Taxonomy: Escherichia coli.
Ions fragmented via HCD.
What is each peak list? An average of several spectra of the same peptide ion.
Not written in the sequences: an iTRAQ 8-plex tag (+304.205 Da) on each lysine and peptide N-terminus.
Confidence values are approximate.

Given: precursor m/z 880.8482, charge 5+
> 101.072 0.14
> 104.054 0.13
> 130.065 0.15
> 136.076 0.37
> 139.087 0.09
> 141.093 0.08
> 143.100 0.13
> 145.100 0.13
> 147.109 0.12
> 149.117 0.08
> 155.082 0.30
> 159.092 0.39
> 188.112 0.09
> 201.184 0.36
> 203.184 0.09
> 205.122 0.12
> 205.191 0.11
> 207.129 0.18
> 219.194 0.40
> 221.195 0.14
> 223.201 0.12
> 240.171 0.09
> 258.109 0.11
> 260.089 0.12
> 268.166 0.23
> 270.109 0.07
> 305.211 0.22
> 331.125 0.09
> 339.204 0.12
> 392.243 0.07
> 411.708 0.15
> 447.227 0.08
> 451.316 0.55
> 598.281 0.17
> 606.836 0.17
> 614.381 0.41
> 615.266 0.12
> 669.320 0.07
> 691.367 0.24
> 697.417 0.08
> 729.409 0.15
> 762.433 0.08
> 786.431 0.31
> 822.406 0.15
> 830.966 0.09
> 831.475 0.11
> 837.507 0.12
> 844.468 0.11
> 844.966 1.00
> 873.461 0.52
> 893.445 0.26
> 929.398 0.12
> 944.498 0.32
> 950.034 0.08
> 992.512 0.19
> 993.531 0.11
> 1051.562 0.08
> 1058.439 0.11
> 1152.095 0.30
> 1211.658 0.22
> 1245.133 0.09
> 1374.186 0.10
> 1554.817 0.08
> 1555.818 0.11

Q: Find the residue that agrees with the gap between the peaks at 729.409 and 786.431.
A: It works out to 57.022, which fits glycine (G) (residue mass 57.021).

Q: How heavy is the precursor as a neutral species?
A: Mass (neutral) 4399.205 Da, computed as (m/z − 1.00728) × 5.

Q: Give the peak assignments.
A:
y1 451.32
y2 614.38
y3 729.41
y4 786.43
y5 873.46
y6 944.50
y9 1211.66
b1 392.24
b4 691.37
b5 822.41
b6 893.45
b7 992.51
b10++ 844.97
b12++ 950.03
b16++ 1152.10
b17++ 1245.13
internal PG 155.08
internal QE 258.11
internal SGD 260.09
internal PGL 268.17
internal DPG 270.11
internal GASD 331.13
internal PGLA 339.20
internal PLSDSD 615.27
internal TYK 697.42
immonium Q 101.07
immonium M 104.05
immonium Y 136.08
immonium W 159.09
whole tag 305.21
b7 isotope 993.53

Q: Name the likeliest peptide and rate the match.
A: SQGNMAVTYKPLSDSDWQELGASDPGLASGDYK 99%

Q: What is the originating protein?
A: Outer membrane protein assembly factor BamC (bamC, P0A903), residues 272 to 304.

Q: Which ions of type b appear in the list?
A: b1, b4, b5, b6, b7, b10, b12, b16 and b17.

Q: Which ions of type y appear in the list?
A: y1, y2, y3, y4, y5, y6 and y9.